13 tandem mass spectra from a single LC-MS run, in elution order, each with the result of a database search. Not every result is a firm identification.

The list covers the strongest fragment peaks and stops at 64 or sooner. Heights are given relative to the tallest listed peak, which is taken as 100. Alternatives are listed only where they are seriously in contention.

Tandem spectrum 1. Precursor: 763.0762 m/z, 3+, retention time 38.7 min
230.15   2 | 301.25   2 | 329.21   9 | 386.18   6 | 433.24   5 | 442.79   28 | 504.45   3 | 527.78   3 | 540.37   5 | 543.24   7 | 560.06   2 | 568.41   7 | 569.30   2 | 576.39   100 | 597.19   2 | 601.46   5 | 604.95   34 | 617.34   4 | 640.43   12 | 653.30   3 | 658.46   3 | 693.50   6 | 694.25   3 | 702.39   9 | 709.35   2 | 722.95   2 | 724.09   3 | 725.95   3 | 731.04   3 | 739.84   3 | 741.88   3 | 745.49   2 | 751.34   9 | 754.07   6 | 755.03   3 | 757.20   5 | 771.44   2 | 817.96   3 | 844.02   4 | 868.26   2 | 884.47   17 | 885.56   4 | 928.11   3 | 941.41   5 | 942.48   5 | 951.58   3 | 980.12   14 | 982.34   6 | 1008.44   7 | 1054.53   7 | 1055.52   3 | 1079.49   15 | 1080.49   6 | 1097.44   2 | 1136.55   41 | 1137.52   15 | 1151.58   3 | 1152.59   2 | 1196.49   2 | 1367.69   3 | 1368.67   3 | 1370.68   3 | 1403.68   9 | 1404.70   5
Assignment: (tmt)-VGPP(ox)GPSGNAGPP(ox)GP(ox)P(ox)GPAGK(tmt)
Confidence: 65%
Close rivals: anything else 35%
Annotated peaks: {"b1": 329.21, "b2": 386.18, "y2": 433.24, "y7++": 442.79, "y9++": 527.78, "b10++": 540.37, "y10++": 576.39, "y4": 601.46, "y11++": 604.95, "b12++": 617.34, "y12++": 640.43, "b5": 653.30, "y5": 658.46, "b14++": 702.39, "y14++": 725.95, "y6": 771.44, "y16++": 817.96, "b17++": 844.02, "y7": 884.47, "y7 M+1": 885.56, "b19++": 928.11, "y8": 941.41, "y19++": 951.58, "y20++": 980.12, "b9": 1008.44, "y9": 1054.53, "y9 M+1": 1055.52, "b10": 1079.49, "b10 M+1": 1080.49, "b11": 1136.55, "b11 M+1": 1137.52, "y10": 1151.58, "y10 M+1": 1152.59, "b14": 1403.68, "b14 M+1": 1404.70}

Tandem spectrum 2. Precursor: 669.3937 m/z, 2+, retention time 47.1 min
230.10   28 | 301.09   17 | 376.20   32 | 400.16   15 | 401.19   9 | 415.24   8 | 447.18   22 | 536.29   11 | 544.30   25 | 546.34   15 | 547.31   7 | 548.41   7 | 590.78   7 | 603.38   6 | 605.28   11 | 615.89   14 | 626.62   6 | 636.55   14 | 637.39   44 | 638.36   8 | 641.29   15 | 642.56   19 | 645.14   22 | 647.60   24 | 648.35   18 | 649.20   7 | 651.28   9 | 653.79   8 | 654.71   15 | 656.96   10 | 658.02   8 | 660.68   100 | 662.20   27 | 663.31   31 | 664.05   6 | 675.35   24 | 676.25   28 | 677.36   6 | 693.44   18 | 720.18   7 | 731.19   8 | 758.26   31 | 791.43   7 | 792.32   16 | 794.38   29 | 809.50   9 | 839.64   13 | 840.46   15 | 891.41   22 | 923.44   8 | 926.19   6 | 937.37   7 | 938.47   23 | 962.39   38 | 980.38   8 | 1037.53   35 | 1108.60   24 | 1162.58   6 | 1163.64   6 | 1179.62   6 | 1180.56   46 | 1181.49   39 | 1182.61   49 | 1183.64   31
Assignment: (tmt)-ANETFVAK(tmt)
Confidence: 99%
Mods: a TMT 6/10/11-plex tag on the N-terminus and a TMT 6/10/11-plex tag on K8; Formula: C55[13C]8H102N12[15N]2O17; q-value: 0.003; Source protein: Four and a half LIM domains protein 1 (FHL1, Q13642); Residues whose order the peaks leave open: none
Annotated peaks: {"b1": 301.09, "y1": 376.20, "b2": 415.24, "y2": 447.18, "b3": 544.30, "y3": 546.34, "y3 M+1": 547.31, "b4": 645.14, "prec-H2O++": 660.68, "y4": 693.44, "b5": 792.32, "y5": 794.38, "b6": 891.41, "y6": 923.44, "b7": 962.39, "y7": 1037.53}

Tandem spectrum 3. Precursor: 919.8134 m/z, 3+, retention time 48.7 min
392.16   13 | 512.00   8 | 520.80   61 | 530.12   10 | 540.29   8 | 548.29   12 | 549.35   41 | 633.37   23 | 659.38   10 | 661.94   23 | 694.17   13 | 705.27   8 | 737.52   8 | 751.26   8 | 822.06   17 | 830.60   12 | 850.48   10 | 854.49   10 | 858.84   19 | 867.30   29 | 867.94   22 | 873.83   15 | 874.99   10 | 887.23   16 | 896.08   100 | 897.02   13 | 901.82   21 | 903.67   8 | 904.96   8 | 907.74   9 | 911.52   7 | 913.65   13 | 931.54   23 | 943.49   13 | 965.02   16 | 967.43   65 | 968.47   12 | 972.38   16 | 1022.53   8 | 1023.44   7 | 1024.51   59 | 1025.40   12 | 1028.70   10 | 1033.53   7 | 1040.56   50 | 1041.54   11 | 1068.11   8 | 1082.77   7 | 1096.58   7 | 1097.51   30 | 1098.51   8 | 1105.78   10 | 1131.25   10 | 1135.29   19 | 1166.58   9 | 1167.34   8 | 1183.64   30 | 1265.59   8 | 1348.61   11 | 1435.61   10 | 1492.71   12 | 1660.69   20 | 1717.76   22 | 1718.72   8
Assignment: (tmt)-GEGGPP(ox)GVAGPP(ox)GGSGPAGPP(ox)GP(ox)QGVK(tmt)
Confidence: 30%
Close rivals: anything else 70%
Annotated peaks: {"y8++": 520.80, "b4": 530.12, "y9++": 549.35, "y11++": 633.37, "y12++": 661.94, "y13++": 705.27, "b18-H2O++": 822.06, "b19-H2O++": 850.48, "y17++": 867.30, "y18++": 896.08, "b20++": 907.74, "y19++": 931.54, "y7": 943.49, "b9": 967.43, "b9 M+1": 968.47, "y8-H2O": 1022.53, "b10": 1024.51, "b10 M+1": 1025.40, "y8": 1040.56, "y8 M+1": 1041.54, "y9": 1097.51, "y9 M+1": 1098.51, "y11": 1265.59, "b14": 1348.61, "b15": 1435.61, "b16": 1492.71, "b18": 1660.69, "b19": 1717.76, "b19 M+1": 1718.72}

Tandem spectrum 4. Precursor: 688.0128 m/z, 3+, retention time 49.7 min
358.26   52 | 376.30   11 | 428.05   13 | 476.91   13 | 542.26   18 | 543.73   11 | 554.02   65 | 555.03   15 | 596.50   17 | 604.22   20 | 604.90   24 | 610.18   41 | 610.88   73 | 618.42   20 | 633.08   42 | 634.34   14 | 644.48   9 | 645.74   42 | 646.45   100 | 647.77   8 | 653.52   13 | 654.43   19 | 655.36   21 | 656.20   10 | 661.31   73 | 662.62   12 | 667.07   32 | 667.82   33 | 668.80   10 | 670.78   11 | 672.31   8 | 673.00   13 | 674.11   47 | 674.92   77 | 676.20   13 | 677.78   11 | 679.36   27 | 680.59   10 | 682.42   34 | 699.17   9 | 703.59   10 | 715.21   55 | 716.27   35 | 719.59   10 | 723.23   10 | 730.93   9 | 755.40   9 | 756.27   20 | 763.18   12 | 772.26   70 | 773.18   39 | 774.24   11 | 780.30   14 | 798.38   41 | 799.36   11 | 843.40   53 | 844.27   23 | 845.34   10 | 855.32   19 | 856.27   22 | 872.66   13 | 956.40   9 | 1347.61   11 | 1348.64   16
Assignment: (tmt)-GP(ox)P(ox)GPMGPPGLAGPP(ox)GESGR
Confidence: 15%
Close rivals: (tmt)-GPP(ox)GP(ox)MGPPGLAGPP(ox)GESGR 10%; (tmt)-GPP(ox)GPM(ox)GPPGLAGPP(ox)GESGR 10%; anything else 65%
Same sequence; the site is what is uncertain.
Annotated peaks for the first candidate: {"y7++": 358.26, "a4": 542.26, "b10++": 554.02, "y13++": 604.22, "b11++": 610.18, "y6": 618.42, "y14++": 633.08, "b12++": 645.74, "b13++": 674.11, "y7": 715.21, "b14++": 723.23, "y8-NH3": 755.40, "y8": 772.26, "y8 M+1": 773.18, "b6-H2O": 780.30, "b6": 798.38, "b6 M+1": 799.36, "y9": 843.40, "y9 M+1": 844.27, "b7": 855.32, "b17++": 872.66, "y10": 956.40, "b13": 1347.61}

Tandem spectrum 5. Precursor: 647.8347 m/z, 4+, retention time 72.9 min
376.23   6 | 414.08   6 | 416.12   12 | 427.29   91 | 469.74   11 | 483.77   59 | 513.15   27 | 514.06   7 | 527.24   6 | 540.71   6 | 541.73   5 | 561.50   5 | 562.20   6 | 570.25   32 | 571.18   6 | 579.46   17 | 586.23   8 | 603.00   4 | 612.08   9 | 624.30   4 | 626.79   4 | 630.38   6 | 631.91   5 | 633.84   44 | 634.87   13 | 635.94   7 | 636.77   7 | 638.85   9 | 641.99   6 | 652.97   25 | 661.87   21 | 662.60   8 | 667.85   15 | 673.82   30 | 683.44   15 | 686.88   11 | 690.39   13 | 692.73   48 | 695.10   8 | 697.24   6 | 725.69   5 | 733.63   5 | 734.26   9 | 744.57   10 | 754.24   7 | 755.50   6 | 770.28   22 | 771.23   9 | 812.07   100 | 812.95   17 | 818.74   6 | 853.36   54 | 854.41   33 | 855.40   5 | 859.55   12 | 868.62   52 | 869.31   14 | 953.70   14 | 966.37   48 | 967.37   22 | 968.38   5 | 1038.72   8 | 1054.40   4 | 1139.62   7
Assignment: (tmt)-GEP(ox)GPP(ox)GLP(ox)GSVGSP(ox)GVP(ox)GIGPP(ox)GAR
Confidence: 30%
Close rivals: anything else 70%
Annotated peaks: {"y4 or b2": 416.12, "y9++ or b7++": 427.29, "b8++": 483.77, "y5": 513.15, "y5 M+1": 514.06, "y6": 570.25, "y6 M+1": 571.18, "b4": 586.23, "y14++": 633.84, "b12++": 661.87, "y15++ or y7": 683.44, "b13++": 690.39, "b14++": 734.26, "y17++": 755.50, "y18++": 812.07, "y9 or b7": 853.36, "b17-H2O++ or y19-H2O++": 859.55, "y19++ or b17++": 868.62, "y21++ or b19++": 953.70, "b8": 966.37, "b8 M+1": 967.37, "b21++": 1038.72}

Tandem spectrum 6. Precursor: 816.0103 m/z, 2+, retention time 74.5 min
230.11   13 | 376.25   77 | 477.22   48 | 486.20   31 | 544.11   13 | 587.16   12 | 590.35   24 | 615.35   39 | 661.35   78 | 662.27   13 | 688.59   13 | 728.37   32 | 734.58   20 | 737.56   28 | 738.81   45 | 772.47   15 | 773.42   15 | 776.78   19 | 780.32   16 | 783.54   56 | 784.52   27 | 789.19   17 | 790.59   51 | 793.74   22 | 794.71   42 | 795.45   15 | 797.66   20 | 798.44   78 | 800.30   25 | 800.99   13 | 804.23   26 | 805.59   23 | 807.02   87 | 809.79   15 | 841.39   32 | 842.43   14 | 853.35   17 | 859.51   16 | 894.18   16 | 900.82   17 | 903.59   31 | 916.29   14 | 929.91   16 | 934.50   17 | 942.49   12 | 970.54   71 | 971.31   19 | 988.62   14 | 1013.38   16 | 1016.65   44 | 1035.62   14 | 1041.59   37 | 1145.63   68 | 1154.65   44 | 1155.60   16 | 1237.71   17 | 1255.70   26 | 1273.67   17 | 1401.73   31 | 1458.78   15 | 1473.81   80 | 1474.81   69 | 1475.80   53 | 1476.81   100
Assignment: K(tmt)QELLEALTK(tmt)
Confidence: 98%
Mods: a TMT 6/10/11-plex tag on K1 and a TMT 6/10/11-plex tag on K10; Formula: C68[13C]8H133N15[15N]2O21; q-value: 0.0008; Source protein: X-ray repair cross-complementing protein 6 (XRCC6, P12956); Residues whose order the peaks leave open: none
Annotated peaks: {"y1": 376.25, "y2": 477.22, "b2": 486.20, "y3": 590.35, "b3": 615.35, "y4": 661.35, "y4 M+1": 662.27, "b4": 728.37, "y5-H2O": 772.47, "y5": 790.59, "prec-H2O++": 807.02, "b5": 841.39, "b5 M+1": 842.43, "y6": 903.59, "b6": 970.54, "y7": 1016.65, "b7": 1041.59, "y8": 1145.63, "b8": 1154.65, "b8 M+1": 1155.60, "b9-H2O": 1237.71, "b9": 1255.70, "y9": 1273.67}

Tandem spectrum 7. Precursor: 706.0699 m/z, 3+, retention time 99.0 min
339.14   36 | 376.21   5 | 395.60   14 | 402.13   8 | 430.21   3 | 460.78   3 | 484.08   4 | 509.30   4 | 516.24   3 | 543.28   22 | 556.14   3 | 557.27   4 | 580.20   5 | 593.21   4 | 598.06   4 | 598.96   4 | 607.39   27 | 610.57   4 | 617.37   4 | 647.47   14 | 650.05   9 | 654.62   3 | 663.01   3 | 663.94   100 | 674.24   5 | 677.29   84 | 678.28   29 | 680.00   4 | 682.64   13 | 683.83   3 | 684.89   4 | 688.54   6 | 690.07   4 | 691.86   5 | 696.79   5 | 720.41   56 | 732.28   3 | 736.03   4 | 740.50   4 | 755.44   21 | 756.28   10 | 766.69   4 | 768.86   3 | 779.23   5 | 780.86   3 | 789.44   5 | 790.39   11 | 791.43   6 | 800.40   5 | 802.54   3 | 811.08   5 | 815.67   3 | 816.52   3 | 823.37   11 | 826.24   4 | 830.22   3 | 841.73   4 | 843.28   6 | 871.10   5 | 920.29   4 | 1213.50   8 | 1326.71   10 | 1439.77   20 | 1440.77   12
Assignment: (tmt)-GDPGPP(ox)GPPPVILPGM(ox)K(tmt)
Confidence: 55%
Close rivals: (tmt)-GDPGPP(ox)GPPPVILP(ox)GMK(tmt) 15%; anything else 30%
Same sequence; the site is what is uncertain.
Annotated peaks for the first candidate: {"y4++": 339.14, "y1": 376.21, "y5++": 395.60, "b2": 402.13, "b8++": 460.78, "b9++": 509.30, "b4": 556.14, "y3": 580.20, "b11++": 607.39, "y10++": 647.47, "b12++": 663.94, "y4": 677.29, "y4 M+1": 678.28, "b13++": 720.41, "y12++": 732.28, "b14++": 768.86, "y13++": 780.86, "y5": 790.39, "y5 M+1": 791.43, "b7": 823.37, "b8": 920.29, "b11": 1213.50, "b12": 1326.71, "b13": 1439.77, "b13 M+1": 1440.77}

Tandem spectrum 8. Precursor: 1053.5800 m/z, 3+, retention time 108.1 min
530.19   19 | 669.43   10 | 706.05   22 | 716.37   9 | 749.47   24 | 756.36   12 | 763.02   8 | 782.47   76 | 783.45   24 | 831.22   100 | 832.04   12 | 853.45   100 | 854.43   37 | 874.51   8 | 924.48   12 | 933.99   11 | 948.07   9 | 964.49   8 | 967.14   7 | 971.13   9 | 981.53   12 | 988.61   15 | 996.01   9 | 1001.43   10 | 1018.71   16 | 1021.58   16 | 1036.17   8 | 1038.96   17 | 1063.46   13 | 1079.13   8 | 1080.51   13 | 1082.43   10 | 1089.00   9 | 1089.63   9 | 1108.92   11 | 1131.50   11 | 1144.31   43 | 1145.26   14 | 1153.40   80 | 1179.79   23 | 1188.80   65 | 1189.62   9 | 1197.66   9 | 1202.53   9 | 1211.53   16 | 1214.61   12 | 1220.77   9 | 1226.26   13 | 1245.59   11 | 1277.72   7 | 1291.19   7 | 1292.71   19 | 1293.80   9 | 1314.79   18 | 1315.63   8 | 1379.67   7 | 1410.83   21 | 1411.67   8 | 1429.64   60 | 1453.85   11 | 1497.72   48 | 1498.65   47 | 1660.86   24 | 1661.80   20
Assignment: (tmt)-APASLLPPAPEHSPPSSPLTQPPEGPK(tmt) with an M+1 precursor
Confidence: 99%
Mods: a TMT 6/10/11-plex tag on the N-terminus and a TMT 6/10/11-plex tag on K27; Formula: C138[13C]8H231N33[15N]2O42; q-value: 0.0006; Source protein: Nitric oxide synthase 3 (NOS3, P29474); Residues whose order the peaks leave open: P2-L5, P7-H12, P14-S16, P18-L19, P23-E24, G25-K27
Annotated peaks: {"y3": 530.19, "b5": 669.43, "b12++": 706.05, "b13++": 749.47, "y5": 756.36, "b6 or y13++": 782.47, "y14++": 831.22, "y6": 853.45, "y6 M+1": 854.43, "y15++": 874.51, "b17-H2O++": 924.48, "b17++ or y16-H2O++": 933.99, "y7-NH3": 964.49, "y7": 981.53, "b19++": 1038.96, "y8 or y19-H2O++": 1082.43, "b20++": 1089.00, "b21-H2O++": 1144.31, "b21++": 1153.40, "y21++": 1188.80, "y22++": 1245.59, "y10": 1292.71, "y10 M+1": 1293.80, "b24++": 1314.79, "y11": 1379.67, "b12": 1410.83, "b12 M+1": 1411.67, "y26++": 1429.64, "b13": 1497.72, "b13 M+1": 1498.65, "y14": 1660.86, "y14 M+1": 1661.80}

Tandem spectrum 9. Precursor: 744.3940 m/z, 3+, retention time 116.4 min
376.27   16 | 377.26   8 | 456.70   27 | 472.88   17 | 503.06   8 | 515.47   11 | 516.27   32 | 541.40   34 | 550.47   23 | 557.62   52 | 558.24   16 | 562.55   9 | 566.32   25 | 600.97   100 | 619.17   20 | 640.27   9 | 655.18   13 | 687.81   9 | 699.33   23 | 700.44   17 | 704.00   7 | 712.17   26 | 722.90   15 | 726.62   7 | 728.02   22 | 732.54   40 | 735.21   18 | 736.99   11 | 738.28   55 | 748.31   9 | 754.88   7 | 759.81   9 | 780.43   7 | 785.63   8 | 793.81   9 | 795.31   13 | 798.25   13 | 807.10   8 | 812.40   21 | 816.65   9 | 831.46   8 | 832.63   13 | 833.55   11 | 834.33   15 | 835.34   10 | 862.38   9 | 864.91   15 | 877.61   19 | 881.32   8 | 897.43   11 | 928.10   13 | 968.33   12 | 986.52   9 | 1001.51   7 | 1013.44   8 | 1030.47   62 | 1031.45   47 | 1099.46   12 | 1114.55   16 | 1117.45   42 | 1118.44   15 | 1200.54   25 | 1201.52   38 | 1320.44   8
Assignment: (tmt)-C(cam)IPALDSLTPAN(deam)EDQK(tmt)
Confidence: 55%
Close rivals: (tmt)-C(cam)IPALDSLTPANEDQK(tmt) with an M+1 precursor 20%; anything else 25%
Deamidation and a 13C precursor both add about 1 Da.
Annotated peaks for the first candidate: {"y1": 376.27, "b2": 503.06, "y7++": 516.27, "b8-H2O++": 541.40, "b8++": 550.47, "b9++": 600.97, "y3": 619.17, "b10-H2O++": 640.27, "prec-H2O+++": 738.28, "y4": 748.31, "b13++": 807.10, "y13++": 816.65, "y14++ or b14++": 864.91, "b6-H2O": 881.32, "b7": 986.52, "y7-H2O": 1013.44, "b8": 1099.46, "b9": 1200.54}

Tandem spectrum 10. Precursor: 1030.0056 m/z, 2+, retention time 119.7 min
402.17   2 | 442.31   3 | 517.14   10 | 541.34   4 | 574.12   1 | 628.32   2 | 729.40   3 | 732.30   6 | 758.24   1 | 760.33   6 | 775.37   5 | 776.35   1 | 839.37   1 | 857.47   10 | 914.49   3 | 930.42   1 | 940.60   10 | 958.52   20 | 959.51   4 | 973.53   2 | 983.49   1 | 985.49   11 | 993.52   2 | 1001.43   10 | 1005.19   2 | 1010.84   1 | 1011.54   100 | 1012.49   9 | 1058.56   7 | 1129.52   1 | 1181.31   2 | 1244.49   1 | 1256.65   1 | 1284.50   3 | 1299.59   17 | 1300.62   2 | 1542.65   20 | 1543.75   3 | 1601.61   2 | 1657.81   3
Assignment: (tmt)-GDDGWP(ox)GAP(ox)GLP(ox)GFP(ox)GLR
Confidence: 35%
Close rivals: anything else 65%
Annotated peaks: {"b2": 402.17, "b3": 517.14, "a5": 732.30, "b5": 760.33, "y7": 775.37, "y7 M+1": 776.35, "b7": 930.42, "b8": 1001.43, "y10": 1058.56, "b11": 1284.50, "y13": 1299.59, "y13 M+1": 1300.62, "y15": 1542.65, "y15 M+1": 1543.75, "b14": 1601.61, "y16": 1657.81}

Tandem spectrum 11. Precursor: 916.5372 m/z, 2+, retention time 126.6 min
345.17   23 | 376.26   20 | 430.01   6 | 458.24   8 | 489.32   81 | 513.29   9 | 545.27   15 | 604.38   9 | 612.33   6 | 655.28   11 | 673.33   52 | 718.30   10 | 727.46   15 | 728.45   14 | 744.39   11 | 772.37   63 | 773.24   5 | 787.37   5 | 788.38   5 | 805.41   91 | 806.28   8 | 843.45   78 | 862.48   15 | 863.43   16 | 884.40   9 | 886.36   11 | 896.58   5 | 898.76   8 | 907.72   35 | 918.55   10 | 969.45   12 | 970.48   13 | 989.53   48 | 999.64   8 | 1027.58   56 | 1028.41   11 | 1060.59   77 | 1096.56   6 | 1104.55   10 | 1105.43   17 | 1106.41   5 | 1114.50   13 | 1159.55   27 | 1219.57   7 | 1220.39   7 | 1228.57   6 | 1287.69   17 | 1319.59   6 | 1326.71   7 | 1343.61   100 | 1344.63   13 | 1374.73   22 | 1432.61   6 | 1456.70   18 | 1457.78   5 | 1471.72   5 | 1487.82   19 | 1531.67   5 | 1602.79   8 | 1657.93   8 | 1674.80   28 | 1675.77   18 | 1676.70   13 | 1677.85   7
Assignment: (tmt)-DLSQVAAISNDLK(tmt)
Confidence: 90%
Mods: a TMT 6/10/11-plex tag on the N-terminus and a TMT 6/10/11-plex tag on K13; Formula: C74[13C]8H140N18[15N]2O26; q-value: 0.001; Source protein: Neurofilament light polypeptide (NEFL, P07196); Residues whose order the peaks leave open: none
Annotated peaks: {"b1": 345.17, "y1": 376.26, "b2": 458.24, "y2": 489.32, "b3": 545.27, "y3": 604.38, "b4-H2O": 655.28, "b4": 673.33, "y4": 718.30, "a5 or y12++": 744.39, "b5": 772.37, "b5 M+1": 773.24, "y5-H2O": 787.37, "y5-NH3": 788.38, "y5": 805.41, "y5 M+1": 806.28, "b6": 843.45, "b7-H2O": 896.58, "prec-H2O++": 907.72, "y6": 918.55, "y7": 989.53, "a8": 999.64, "b8": 1027.58, "b8 M+1": 1028.41, "y8": 1060.59, "b9-H2O": 1096.56, "b9": 1114.50, "y9": 1159.55, "b10": 1228.57, "y10": 1287.69, "b11-NH3": 1326.71, "b11": 1343.61, "b11 M+1": 1344.63, "y11": 1374.73, "b12": 1456.70, "b12 M+1": 1457.78, "y12": 1487.82}

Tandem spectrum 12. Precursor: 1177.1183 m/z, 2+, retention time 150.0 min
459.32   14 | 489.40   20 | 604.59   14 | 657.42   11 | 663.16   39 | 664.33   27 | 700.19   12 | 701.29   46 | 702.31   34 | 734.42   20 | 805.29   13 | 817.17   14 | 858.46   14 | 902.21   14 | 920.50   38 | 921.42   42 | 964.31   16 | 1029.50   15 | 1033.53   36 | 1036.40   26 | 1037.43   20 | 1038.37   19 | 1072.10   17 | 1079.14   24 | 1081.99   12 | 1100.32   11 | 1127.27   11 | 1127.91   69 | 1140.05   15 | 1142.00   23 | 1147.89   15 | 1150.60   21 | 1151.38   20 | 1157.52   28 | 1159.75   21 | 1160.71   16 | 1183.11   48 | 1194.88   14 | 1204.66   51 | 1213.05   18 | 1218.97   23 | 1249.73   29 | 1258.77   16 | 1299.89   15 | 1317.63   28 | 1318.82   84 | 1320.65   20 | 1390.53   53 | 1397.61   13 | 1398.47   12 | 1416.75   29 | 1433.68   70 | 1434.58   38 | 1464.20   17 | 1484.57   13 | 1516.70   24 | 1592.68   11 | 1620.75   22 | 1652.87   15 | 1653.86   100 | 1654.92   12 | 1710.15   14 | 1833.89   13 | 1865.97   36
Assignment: (tmt)-ASTPN(deam)GYDNGIIWATWK(tmt)
Confidence: 98%
Mods: a TMT 6/10/11-plex tag on the N-terminus, deamidation on N5 and a TMT 6/10/11-plex tag on K17; Formula: C103[13C]8H163N23[15N]2O31; Source protein: Fibrinogen gamma chain (FGG, P02679); Residues whose order the peaks leave open: A1-N5, G6-Y7, G10-I11, T15-K17
Annotated peaks: {"y3": 663.16, "b5": 701.29, "y4": 734.42, "y5": 920.50, "b7": 921.42, "y6": 1033.53, "b8": 1036.40, "b8 M+1": 1037.43, "b9": 1150.60, "y9": 1317.63, "b11": 1320.65, "b12": 1433.68, "b12 M+1": 1434.58, "y12": 1652.87}

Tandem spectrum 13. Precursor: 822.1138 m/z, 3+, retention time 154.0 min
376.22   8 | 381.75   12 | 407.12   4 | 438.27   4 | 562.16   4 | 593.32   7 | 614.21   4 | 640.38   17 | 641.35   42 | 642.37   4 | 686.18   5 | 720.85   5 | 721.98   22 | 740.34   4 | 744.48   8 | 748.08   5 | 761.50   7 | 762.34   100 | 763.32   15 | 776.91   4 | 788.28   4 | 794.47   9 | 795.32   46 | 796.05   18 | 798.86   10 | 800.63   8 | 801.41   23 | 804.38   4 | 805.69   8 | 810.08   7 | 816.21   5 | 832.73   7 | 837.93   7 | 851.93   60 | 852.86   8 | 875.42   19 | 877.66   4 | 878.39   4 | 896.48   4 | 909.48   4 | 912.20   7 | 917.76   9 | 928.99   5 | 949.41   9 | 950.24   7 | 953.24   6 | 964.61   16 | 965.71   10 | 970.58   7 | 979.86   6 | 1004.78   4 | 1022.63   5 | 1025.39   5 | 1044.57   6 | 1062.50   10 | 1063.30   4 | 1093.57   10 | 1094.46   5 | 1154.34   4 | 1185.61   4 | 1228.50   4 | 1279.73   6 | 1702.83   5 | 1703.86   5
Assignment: (tmt)-AIGAVPLIQ(deam)GEYM(ox)IPC(cam)EK(tmt)
Confidence: 70%
Close rivals: anything else 30%
Annotated peaks: {"y1": 376.22, "y4++": 381.75, "y5++": 438.27, "y7++": 593.32, "b11++": 640.38, "b5": 641.35, "b5 M+1": 642.37, "y9++": 686.18, "b12++": 721.98, "y4": 762.34, "y4 M+1": 763.32, "b13++": 795.32, "y11-NH3++ or y11-H2O++": 798.86, "b14++": 851.93, "y5": 875.42, "b8": 964.61, "b8 M+1": 965.71, "b9": 1093.57, "b9 M+1": 1094.46, "y7": 1185.61, "b11": 1279.73, "b14": 1702.83, "b14 M+1": 1703.86}

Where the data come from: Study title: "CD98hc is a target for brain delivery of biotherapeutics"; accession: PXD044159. The sample was taken from Homo sapiens. The study engineers an Fc-based transport vehicle binding CD98hc (SLC3A2) to carry antibodies across the blood-brain barrier, and characterises its kinetics and biodistribution in knock-in mice and cynomolgus monkeys. These runs are TMT-multiplexed proteomics of isolated brain vessels (capillaries), likely used to profile membrane transporter targets such as CD98hc at the blood-brain barrier. The runs are two TMT sets, each split into 8 high-pH fractions. The digestion used trypsin. Which instrument and fragmentation? Orbitrap Fusion and CID. Expect fragment mass errors of up to 0.5 m/z.